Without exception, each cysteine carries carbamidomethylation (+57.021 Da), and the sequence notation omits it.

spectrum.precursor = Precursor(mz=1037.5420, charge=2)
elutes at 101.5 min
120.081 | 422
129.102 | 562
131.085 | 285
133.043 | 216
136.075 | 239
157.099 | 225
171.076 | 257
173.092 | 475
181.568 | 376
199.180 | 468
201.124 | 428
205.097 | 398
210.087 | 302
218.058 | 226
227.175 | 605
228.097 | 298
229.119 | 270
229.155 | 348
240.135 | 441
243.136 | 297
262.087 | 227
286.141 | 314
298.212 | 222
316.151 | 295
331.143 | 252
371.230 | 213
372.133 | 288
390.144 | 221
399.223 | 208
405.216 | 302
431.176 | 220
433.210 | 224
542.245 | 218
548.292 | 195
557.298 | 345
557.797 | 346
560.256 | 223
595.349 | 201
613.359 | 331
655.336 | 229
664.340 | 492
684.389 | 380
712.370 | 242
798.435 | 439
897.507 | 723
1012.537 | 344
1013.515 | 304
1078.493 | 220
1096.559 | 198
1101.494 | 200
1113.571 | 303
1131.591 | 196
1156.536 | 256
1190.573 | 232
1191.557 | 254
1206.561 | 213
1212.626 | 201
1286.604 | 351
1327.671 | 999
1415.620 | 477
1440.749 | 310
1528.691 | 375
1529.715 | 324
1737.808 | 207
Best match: LLEKEANVDTVDILGCTAL (0.99)
Theoretical neutral mass: 2073.0664 Da
Bond coverage: 10 of 18
Protein: Serine/threonine-protein phosphatase 6 regulatory ankyrin repeat subunit B (ANKRD44, Q8N8A2)
Position in protein: 689-707
Precursor neutral mass: 2073.069 Da
Fragment matches:
imm(C(cam)): 133.04
a2: 199.18
b2: 227.18
internal VDT: 316.15
internal LGC: 331.14
internal LEK: 371.23
internal GCTA: 390.14
internal DILG: 399.22
internal DTVD: 431.18
b10-18(2+): 548.29
b10(2+): 557.30
b10(2+) M+1: 557.80
b5-18: 595.35
b5: 613.36
b12-18(2+): 655.34
b12(2+): 664.34
b6: 684.39
b13-17(2+): 712.37
b7: 798.44
b8: 897.51
b9: 1012.54
b10-17: 1096.56
b10: 1113.57
b11: 1212.63
b12: 1327.67
b13: 1440.75

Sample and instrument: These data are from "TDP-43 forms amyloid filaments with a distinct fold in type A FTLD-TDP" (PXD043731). Taxonomy: Homo sapiens. The protein sample was treated with chymotrypsin for digestion. Precursors were fragmented using HCD; instrument: Orbitrap Eclipse.